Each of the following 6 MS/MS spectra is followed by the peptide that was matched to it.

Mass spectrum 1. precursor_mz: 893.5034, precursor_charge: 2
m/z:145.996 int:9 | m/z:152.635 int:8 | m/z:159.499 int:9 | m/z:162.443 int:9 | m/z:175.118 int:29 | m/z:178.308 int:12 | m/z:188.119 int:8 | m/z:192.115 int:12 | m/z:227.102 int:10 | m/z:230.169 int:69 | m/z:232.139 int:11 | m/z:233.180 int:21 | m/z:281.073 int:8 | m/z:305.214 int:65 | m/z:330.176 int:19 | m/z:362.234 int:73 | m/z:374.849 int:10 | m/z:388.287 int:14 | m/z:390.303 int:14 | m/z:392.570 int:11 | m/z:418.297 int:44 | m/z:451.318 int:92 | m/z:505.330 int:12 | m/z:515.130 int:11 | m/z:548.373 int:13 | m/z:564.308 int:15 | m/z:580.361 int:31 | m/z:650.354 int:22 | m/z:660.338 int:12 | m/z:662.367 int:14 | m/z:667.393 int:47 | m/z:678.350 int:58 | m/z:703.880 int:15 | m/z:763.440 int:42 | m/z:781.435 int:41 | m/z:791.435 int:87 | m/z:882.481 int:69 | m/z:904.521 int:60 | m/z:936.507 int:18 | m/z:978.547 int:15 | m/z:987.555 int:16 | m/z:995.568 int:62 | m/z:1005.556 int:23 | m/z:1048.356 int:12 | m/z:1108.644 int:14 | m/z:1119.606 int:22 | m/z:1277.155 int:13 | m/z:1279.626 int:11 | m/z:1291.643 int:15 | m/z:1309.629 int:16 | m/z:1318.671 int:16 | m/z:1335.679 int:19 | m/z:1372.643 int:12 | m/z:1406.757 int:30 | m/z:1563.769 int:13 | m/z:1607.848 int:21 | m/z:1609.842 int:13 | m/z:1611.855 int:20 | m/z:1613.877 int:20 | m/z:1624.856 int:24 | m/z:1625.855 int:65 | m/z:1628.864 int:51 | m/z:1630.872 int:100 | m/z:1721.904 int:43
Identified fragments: 451.32: y1 +K[TMTpro] | 580.36: y2 +E | 667.39: y3 +S | 781.44: y4 +N | 882.48: y5 +T | 995.57: y6 +L | 1108.64: y7 +I | 362.23: b1 +[TMTpro]-G | 564.31: b2 +W[Oxidation] | 678.35: b3 +N | 791.44: b4 +I | 904.52: b5 +L | 1005.56: b6 +T | 1119.61: b7 +N | 1335.68: b9 +SE | 978.55: y6-NH3 | 1406.76: y9-H2O | 703.88: y9-H2O++ | 660.34: b3-H2O | 987.56: b6-H2O | 650.35: a3 | 763.44: a4 | 305.21: whole tag
Candidate sequences:
1. [TMTpro]-GW[Oxidation]NILTNSEK[TMTpro]	0.90
Backbone bonds with an ion: 9 of 9
Observed mass: 1784.992 Da

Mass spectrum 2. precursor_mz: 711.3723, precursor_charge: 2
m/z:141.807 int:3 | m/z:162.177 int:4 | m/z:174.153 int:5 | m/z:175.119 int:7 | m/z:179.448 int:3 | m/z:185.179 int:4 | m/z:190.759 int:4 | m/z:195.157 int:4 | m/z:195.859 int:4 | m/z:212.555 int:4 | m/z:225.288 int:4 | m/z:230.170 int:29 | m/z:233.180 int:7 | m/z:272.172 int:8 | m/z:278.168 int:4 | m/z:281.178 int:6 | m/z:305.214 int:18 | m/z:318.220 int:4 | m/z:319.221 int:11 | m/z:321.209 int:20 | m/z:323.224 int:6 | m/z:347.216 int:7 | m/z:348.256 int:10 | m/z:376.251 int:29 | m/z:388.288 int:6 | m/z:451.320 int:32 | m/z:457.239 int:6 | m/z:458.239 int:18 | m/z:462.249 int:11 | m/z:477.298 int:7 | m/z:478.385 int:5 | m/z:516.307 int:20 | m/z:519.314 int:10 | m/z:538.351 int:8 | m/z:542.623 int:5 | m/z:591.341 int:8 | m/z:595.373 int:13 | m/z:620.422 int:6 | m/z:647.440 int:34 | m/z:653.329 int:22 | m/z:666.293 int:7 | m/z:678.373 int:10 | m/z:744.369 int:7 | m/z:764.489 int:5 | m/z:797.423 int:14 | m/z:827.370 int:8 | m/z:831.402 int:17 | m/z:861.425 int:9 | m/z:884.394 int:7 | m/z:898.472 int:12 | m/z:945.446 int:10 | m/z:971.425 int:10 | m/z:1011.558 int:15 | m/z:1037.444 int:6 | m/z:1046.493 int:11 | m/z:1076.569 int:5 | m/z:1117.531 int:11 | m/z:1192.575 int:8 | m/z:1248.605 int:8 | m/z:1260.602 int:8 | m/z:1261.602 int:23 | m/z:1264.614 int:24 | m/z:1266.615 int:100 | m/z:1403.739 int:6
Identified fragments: 451.32: y1 +K[+304.2071] | 538.35: y2 +S | 595.37: y3 +G | 744.37: y4 +C[+45.9877] | 831.40: y5 +S | 945.45: y6 +N | 1046.49: y7 +T | 376.25: b1 +[+304.2071]-A | 477.30: b2 +T | 591.34: b3 +N | 678.37: b4 +S | 827.37: b5 +C[+45.9877] | 884.39: b6 +G | 971.43: b7 +S | 348.26: a1 | 305.21: whole tag
Candidate sequences:
1. [+304.2071]-ATNSC[+45.9877]GSK[+304.2071]	0.90
Observed mass: 1420.730 Da

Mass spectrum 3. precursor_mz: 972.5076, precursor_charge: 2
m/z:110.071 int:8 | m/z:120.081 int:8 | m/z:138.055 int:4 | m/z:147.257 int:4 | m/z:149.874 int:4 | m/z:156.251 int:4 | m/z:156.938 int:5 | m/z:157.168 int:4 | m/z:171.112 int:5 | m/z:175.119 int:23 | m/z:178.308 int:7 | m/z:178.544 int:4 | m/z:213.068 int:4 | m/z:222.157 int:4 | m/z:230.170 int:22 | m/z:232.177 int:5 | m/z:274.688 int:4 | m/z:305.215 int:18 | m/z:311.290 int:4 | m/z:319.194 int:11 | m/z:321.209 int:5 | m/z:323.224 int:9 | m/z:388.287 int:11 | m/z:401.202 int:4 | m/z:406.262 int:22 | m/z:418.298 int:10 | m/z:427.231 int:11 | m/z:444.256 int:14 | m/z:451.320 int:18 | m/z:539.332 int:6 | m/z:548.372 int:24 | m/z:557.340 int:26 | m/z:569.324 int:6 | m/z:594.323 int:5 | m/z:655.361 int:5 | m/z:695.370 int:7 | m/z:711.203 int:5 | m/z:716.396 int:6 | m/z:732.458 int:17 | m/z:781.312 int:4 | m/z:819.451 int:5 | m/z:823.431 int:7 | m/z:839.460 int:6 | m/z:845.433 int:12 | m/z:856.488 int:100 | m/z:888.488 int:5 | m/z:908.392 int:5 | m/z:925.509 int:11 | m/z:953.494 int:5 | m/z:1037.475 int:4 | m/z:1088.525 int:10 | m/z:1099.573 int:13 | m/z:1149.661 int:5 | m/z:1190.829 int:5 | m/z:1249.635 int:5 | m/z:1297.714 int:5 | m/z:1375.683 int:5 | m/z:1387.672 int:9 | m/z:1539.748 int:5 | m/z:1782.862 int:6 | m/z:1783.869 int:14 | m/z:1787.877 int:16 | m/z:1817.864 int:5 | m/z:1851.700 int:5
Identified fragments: 175.12: y1 +R | 444.26: y4 +PTA | 557.34: y5 +L | 856.49: y8 +GLE | 1099.57: y10 +QN[Deamidated] | 1375.68: y12 +FE | 406.26: b1 +[TMTpro]-T | 569.32: b2 +Y | 716.40: b3 +F | 845.43: b4 +E | 1088.53: b6 +QN[Deamidated] | 1387.67: b9 +GLE | 427.23: y4-NH3 | 539.33: y5-H2O | 839.46: y8-NH3 | 171.11: GL internal | 120.08: immonium F | 305.22: whole tag
Candidate sequences:
1. [TMTpro]-TYFEQN[Deamidated]GLELPTAR	0.99
Backbone bonds with an ion: 8 of 13
Observed mass: 1943.001 Da

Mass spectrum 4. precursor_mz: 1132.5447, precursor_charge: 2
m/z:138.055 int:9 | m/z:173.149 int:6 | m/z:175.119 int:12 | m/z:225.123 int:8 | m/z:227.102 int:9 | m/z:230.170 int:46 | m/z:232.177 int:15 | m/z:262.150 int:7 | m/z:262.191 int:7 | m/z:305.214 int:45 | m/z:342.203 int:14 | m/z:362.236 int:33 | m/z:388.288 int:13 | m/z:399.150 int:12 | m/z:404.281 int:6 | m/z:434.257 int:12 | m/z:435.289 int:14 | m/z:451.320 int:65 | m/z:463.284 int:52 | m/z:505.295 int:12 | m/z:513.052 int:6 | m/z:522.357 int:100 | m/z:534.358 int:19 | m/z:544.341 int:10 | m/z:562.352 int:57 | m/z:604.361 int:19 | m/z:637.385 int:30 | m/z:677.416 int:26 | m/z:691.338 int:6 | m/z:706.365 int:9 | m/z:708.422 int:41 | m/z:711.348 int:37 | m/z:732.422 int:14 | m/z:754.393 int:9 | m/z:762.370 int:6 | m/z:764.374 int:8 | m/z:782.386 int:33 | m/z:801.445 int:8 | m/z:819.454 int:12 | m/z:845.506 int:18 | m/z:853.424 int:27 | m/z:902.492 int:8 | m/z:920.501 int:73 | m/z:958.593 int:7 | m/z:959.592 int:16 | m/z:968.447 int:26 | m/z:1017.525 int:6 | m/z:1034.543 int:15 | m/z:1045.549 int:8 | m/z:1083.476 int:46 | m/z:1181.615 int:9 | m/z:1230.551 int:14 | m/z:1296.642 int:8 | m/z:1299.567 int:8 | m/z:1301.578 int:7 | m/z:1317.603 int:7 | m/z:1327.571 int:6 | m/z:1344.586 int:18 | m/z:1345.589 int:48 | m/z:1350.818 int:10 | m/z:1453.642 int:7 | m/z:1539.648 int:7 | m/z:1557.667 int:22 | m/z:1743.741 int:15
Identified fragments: 451.32: y1 +K[+304.2071] | 522.36: y2 +A | 637.39: y3 +D | 708.42: y4 +A | 920.50: y6 +PD | 1034.54: y7 +N | 1181.62: y8 +F | 1296.64: y9 +D | 362.24: b1 +[+304.2071]-G | 463.28: b2 +T | 562.35: b3 +V | 711.35: b4 +C[+45.9877] | 782.39: b5 +A | 853.42: b6 +A | 968.45: b7 +N[+0.9840] | 1083.48: b8 +D | 1230.55: b9 +F | 1344.59: b10 +N | 902.49: y6-H2O | 1017.53: y7-NH3 | 544.34: b3-H2O | 764.37: b5-H2O | 1327.57: b10-NH3 | 1539.65: b12-NH3 | 435.29: a2 | 534.36: a3 | 754.39: a5 | 399.15: PDAD internal | 305.21: whole tag
Candidate sequences:
1. [+304.2071]-GTVC[+45.9877]AAN[+0.9840]DFNPDADAK[+304.2071]	0.90
Observed mass: 2263.075 Da

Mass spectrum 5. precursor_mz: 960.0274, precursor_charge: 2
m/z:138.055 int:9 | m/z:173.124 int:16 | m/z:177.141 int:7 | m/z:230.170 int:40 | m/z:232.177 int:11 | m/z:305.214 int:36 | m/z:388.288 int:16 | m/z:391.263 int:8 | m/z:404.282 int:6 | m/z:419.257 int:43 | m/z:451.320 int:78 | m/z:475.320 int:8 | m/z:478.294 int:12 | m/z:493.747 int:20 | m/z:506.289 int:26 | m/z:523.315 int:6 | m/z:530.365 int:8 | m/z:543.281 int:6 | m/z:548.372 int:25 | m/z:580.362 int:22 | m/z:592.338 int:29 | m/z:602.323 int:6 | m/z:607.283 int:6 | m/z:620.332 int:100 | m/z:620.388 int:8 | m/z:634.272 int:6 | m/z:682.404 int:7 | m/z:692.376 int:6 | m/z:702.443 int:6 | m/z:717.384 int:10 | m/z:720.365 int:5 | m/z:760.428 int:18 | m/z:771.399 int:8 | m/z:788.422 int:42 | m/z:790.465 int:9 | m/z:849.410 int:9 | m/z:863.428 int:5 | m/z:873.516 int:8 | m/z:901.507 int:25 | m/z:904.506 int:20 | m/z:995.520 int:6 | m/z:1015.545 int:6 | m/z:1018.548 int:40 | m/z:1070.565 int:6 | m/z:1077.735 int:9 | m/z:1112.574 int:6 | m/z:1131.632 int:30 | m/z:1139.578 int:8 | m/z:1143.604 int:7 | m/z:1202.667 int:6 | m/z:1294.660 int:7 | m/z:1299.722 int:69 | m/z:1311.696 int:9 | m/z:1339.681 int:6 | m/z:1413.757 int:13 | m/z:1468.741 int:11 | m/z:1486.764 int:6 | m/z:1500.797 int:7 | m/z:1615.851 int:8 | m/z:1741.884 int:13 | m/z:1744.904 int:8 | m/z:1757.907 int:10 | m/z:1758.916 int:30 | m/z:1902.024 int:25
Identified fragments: 451.32: y1 +K[TMTpro] | 580.36: y2 +E | 904.51: y5 +D[Dehydrated]NL | 1018.55: y6 +N | 1131.63: y7 +L | 1202.67: y8 +A | 1299.72: y9 +P | 1413.76: y10 +N | 1500.80: y11 +S | 419.26: b1 +[TMTpro]-N | 506.29: b2 +S | 620.33: b3 +N | 717.38: b4 +P | 788.42: b5 +A | 901.51: b6 +L | 1015.55: b7 +N | 1112.57: b8 +D[Dehydrated] | 1339.68: b10 +NL | 1468.74: b11 +E | 790.47: y4-NH3 | 602.32: b3-H2O | 771.40: b5-NH3 | 391.26: a1 | 478.29: a2 | 592.34: a3 | 760.43: a5 | 873.52: a6 | 1311.70: a10 | 607.28: PALND[Dehydrated]N internal | 305.21: whole tag
Candidate sequences:
1. [TMTpro]-NSNPALND[Dehydrated]NLEK[TMTpro]	0.90
Backbone bonds with an ion: 10 of 11
Observed mass: 1918.040 Da

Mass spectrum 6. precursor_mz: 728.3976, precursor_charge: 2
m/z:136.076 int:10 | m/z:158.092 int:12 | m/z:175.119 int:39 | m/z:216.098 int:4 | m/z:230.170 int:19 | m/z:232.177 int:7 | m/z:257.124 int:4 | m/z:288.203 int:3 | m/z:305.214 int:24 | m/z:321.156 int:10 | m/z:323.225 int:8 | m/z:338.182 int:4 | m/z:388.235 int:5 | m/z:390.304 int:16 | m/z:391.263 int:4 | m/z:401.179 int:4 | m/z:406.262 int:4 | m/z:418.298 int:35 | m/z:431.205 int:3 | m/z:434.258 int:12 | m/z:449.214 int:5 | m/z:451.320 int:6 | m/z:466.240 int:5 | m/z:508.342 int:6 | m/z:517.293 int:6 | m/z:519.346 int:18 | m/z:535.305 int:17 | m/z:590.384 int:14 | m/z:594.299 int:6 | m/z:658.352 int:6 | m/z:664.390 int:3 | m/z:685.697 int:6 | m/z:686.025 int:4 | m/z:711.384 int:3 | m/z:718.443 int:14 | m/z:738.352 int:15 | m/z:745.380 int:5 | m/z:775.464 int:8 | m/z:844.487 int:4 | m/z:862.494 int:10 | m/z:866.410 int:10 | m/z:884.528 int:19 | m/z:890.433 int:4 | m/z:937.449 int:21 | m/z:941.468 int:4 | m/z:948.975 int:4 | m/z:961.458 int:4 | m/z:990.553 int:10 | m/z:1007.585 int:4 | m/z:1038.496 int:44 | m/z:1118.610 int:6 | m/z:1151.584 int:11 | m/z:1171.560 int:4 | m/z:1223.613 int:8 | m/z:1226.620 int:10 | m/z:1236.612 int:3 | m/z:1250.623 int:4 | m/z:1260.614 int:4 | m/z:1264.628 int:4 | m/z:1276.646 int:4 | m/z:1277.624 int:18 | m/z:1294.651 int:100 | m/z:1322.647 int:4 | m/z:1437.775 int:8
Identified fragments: 175.12: y1 +R | 338.18: y2 +Y | 466.24: y3 +Q | 594.30: y4 +Q | 738.35: y6 +GS | 866.41: y7 +Q | 937.45: y8 +A | 1038.50: y9 +T | 418.30: b1 +[TMTpro]-L | 519.35: b2 +T | 590.38: b3 +A | 718.44: b4 +Q | 775.46: b5 +G | 862.49: b6 +S | 990.55: b7 +Q | 1118.61: b8 +Q | 158.09: y1-NH3 | 321.16: y2-NH3 | 449.21: y3-NH3 | 844.49: b6-H2O | 390.30: a1 | 216.10: SQ internal | 257.12: QQ internal | 401.18: QGSQ internal | 136.08: immonium Y | 305.21: whole tag
Candidate sequences:
1. [TMTpro]-LTAQGSQQYR	0.99
Backbone bonds with an ion: 9 of 9
Observed mass: 1454.781 Da

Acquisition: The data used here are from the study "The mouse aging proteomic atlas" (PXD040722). The sample comes from Mus musculus. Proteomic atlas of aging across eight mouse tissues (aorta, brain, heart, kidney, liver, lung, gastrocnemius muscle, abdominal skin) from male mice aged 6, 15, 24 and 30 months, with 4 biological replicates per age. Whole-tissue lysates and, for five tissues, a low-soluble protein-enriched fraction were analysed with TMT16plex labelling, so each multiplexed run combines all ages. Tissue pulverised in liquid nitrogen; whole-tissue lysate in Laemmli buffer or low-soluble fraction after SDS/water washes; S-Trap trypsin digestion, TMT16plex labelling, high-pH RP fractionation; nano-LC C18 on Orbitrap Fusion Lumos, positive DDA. For digestion, trypsin was used. Acquired on Orbitrap Fusion Lumos.